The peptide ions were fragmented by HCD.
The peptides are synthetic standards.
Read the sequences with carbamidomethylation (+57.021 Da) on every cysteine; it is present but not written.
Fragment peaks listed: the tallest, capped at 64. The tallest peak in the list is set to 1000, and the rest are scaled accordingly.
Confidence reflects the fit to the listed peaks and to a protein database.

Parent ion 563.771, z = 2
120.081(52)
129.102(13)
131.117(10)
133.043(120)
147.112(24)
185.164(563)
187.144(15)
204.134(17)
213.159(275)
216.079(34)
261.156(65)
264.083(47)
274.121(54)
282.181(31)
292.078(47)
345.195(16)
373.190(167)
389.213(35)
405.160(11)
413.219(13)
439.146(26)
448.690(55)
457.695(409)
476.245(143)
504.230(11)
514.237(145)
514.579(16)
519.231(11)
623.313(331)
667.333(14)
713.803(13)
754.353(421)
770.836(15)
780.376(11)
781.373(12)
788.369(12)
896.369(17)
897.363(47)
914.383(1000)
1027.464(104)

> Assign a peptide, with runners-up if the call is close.
VLCMFSQGGK, 99%

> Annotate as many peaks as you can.
immonium F = 120.081; y1-18 = 129.102; immonium C(cam) = 133.043; y1 = 147.112; a2 = 185.164; y2 = 204.134; b2 = 213.159; y3 = 261.156; CM-28 internal = 264.083; LC internal = 274.121; CM internal = 292.078; a3 = 345.195; b3 = 373.190; y4 = 389.213; LCM internal = 405.160; CMF internal = 439.146; y8-18^2+ = 448.690; y8^2+ = 457.695; y5 = 476.245; b4 = 504.230; y9^2+ = 514.237; y6 = 623.313; y7 = 754.353; y8-18 = 896.369; y8-17 = 897.363; y8 = 914.383; y9 = 1027.464